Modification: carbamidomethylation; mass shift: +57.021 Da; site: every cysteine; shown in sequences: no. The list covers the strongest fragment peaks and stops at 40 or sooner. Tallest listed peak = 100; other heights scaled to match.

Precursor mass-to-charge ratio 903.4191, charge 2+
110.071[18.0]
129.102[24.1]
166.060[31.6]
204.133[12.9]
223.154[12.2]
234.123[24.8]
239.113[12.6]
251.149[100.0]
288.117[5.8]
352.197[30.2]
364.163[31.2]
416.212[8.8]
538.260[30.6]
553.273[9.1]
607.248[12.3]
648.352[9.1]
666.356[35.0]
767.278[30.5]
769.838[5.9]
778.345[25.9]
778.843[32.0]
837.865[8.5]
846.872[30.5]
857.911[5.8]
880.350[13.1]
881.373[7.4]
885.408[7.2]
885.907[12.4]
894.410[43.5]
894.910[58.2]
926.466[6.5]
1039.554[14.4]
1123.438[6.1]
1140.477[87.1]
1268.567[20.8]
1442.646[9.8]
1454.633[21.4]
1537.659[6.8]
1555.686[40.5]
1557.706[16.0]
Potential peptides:
1. IHTGEKPYICNECGK - 85%
2. IHTGEKPYLCNECGK - 10%
Elemental formula: C76H120N22O25S2
Theoretical neutral mass: 1804.8236 Da
Bonds covered: 10 of 14
Peak labels (best match): 204.133: y2 | 364.163: y3 | 607.248: y5 | 767.278: y6 | 1140.477: y9 | 1268.567: y10 | 1454.633: y12 | 1555.686: y13 | 778.345: y13 2+ | 846.872: y14 2+ | 251.149: b2 | 352.197: b3 | 538.260: b5 | 666.356: b6 | 926.466: b8 | 1039.554: b9 | 129.102: y1-H2O | 1537.659: y13-H2O | 769.838: y13-NH3 2+ | 837.865: y14-H2O 2+ | 223.154: a2 | 894.410: p-H2O 2+ | 894.910: p-NH3 2+ | 239.113: int(HT) | 288.117: int(TGE) | 416.212: int(TGEK) | 110.071: H immonium | 778.843: y13 2+ iso1

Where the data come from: The sample was sourced from Homo sapiens. The sample: extract: whole proteome; method: triplex SILAC (light/medium/heavy), basic reversed-phase fractionation, Q Exactive; silac mix: light lenalidomide 1 uM, medium lenalidomide 10 uM, heavy DMSO; fraction: 18. The digestion used trypsin. Peptide fragmentation: HCD.